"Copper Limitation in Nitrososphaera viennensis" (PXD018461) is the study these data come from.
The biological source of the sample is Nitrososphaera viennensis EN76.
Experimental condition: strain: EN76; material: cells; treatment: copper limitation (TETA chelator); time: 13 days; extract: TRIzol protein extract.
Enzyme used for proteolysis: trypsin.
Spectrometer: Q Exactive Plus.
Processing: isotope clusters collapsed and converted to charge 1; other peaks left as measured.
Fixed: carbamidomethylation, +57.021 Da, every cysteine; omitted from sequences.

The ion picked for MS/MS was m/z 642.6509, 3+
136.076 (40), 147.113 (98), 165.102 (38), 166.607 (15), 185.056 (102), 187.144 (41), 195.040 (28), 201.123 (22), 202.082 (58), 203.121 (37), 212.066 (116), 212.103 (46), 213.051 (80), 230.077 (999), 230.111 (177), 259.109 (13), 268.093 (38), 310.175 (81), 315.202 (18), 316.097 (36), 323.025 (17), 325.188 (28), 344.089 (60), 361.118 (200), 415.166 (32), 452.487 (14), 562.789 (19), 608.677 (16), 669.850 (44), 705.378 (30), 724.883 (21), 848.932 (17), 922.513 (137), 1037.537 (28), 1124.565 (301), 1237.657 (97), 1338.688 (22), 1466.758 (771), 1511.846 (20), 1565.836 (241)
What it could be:
1. DNMVGATLSDSLRQQYK - 99%
Molecular formula: C80H132N24O29S | Intensity explained: 83% | Backbone bonds with an ion: 11 of 16 | Protein: Large ribosomal subunit protein uL24 (rpl24p, A0A060HGH2) | Neutral mass: 1924.931 Da
Marked peaks:
y1 +K 147.113
y2 +Y 310.175
y7 922.513
y8 +D 1037.537
y9 +S 1124.565
y9++ 562.789
y10 +L 1237.657
y11 +T 1338.688
y11++ 669.850
y12++ +A 705.378
y13 +G 1466.758
y14 +V 1565.836
y15++ +M 848.932
b2 +DN 230.077
b3 +M 361.118
y13-H2O++ 724.883
b2-H2O 212.066
b2-NH3 213.051
b3-NH3 344.089
a2 202.082
int(LS) 201.123
imm(Y) 136.076